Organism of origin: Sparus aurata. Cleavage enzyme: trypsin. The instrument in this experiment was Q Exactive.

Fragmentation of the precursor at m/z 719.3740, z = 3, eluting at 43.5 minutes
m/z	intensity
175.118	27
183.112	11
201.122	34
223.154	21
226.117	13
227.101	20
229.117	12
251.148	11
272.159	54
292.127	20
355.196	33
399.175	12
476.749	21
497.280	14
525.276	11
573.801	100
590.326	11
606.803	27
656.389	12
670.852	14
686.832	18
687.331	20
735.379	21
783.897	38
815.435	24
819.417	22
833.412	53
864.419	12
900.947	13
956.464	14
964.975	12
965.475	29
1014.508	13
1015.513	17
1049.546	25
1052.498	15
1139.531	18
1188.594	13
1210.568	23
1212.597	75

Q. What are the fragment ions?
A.
  175.118 y1 +R
  833.412 y7
  1212.597 y11
  606.803 y11++
  670.852 y12++ +K
  783.897 y14++ +PE
  819.417 y15++ +A
  900.947 y16++ +Y
  964.975 y17++ +Q
  1014.508 y18++ +V
  590.326 b5
  956.464 y17-NH3++
  355.196 int PEK

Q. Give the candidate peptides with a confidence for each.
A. KVQYAPEKPGPQPMVETTR [99%]

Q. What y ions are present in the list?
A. y1, y7, y11, y12, y14, y15, y16, y17 and y18.